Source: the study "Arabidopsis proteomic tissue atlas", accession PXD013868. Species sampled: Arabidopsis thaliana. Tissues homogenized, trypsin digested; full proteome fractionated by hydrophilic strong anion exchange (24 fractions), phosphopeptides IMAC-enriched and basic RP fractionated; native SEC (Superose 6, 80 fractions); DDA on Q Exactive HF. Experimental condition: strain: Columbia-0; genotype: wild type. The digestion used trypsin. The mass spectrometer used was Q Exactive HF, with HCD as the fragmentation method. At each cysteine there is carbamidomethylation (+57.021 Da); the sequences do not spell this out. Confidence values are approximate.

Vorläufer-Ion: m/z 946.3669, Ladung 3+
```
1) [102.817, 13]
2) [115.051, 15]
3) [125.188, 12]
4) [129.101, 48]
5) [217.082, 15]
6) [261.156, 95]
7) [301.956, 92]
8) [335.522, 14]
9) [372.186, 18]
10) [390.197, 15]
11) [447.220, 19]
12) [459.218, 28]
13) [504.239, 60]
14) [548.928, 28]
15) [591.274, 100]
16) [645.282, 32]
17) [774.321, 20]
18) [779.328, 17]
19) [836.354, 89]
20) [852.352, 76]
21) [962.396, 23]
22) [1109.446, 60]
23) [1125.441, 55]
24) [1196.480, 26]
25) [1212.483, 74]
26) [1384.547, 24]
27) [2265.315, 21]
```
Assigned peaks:
ion	m/z
y3	261.156
y4	390.197
y5	447.220
y6	504.239
y7	591.274
y9	779.328
y10	836.354
y13	1109.446
y14	1196.480
b2	115.051
b5	459.218
b7	645.282
b8	774.321
b10	962.396
y1-H2O	129.101
y4-H2O	372.186
SE internal	217.082
Match: GGKSEGEEGMSSGDEGM(ox)SGSEGGMSGGEGGK
Chance of being right: 45%
Alternative assignments: GGKSEGEEGM(ox)SSGDEGMSGSEGGMSGGEGGK, 40%
Too few site-determining ions to place the modification firmly.
Precursor neutral mass: 2836.079 Da